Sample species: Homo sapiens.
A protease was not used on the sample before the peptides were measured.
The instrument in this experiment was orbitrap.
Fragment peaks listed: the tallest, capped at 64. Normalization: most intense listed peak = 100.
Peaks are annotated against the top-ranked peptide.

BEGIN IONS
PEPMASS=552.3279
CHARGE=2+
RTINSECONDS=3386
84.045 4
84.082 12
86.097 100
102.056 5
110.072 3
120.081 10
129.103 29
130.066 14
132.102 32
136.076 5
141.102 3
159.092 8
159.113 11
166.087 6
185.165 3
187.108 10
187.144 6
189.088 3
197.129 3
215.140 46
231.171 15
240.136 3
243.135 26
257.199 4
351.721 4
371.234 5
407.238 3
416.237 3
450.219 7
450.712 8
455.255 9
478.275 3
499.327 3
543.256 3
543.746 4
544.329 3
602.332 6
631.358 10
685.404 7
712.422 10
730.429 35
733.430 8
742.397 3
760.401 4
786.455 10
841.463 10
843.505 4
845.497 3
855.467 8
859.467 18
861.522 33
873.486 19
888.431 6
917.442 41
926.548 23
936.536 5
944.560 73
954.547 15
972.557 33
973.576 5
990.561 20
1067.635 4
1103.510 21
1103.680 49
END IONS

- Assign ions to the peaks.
  y1 +I (132.10); y2 +V (231.17); y6 (733.43); y7 +K (861.52); y8 +E (990.56); b2 +LE (243.14); b3 +K (371.23); b4 +K (499.33); b5 +W (685.40); b6 +T (786.46); b7 +S (873.49); b8 +V (972.56); y7-H2O (843.51); b7-H2O (855.47); b8-H2O (954.55); b8-NH3++ (478.28); a2 (215.14); a7 (845.50); a8 (944.56); SV-CO internal (159.11); SV internal (187.11); TS internal (189.09); KK internal (257.20); KKWT internal (544.33); imm. E-H2O (84.05); imm. K-NH3 (84.08); imm. L/I (86.10); imm. E (102.06); imm. W (159.09)

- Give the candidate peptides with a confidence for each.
  LEKKWTSVI (prob. 99%)

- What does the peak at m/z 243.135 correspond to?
  m/z 243.135 represents b2, namely the first 2 residues (LE), charge 1+.

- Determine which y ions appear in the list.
  y1, y2, y6, y7 and y8.

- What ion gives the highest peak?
  At m/z 86.097: imm. L/I, corresponding to the immonium ion of leucine or isoleucine.